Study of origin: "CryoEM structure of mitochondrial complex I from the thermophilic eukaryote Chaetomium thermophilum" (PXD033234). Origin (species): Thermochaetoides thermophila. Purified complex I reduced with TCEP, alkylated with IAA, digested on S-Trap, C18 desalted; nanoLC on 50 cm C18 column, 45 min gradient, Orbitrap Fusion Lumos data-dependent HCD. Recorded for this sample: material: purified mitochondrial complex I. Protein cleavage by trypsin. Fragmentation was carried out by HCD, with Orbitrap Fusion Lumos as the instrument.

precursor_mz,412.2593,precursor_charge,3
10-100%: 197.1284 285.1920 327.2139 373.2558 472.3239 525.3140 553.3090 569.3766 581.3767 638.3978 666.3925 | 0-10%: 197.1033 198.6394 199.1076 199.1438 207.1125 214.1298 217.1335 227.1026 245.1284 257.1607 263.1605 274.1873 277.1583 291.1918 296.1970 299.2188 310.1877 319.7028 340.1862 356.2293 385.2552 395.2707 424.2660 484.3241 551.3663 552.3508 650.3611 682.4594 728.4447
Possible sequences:
1. GRLPEIPVVVR	99%
PTMs: none; Formula: C56H99N17O14; Precursor mass error: +0.3 ppm; Intensity explained: 91%; From protein: Large ribosomal subunit protein uL15 (CTHT_0067510, G0SGT6); Measured neutral mass: 1233.756 Da; Stretches of unproven order: G1-R2, V10-R11
Peaks accounted for: b2-NH3 = 197.1033 | int. PV = 197.1284 | int. PE-CO = 199.1076 | int. VV = 199.1438 | b2 = 214.1298 | int. PE = 227.1026 | y2-NH3 = 257.1607 | y2 = 274.1873 | b5^2 = 277.1583 | y5^2 = 285.1920 | int. PVV = 296.1970 | a3 = 299.2188 | b3-NH3 = 310.1877 | b3 = 327.2139 | int. LPE = 340.1862 | y3-NH3 = 356.2293 | y3 = 373.2558 | b4 = 424.2660 | y4 = 472.3239 | a5 = 525.3140 | y5-NH3 = 552.3508 | b5 = 553.3090 | y5 = 569.3766 | a6 = 638.3978 | b6 = 666.3925 | y6 = 682.4594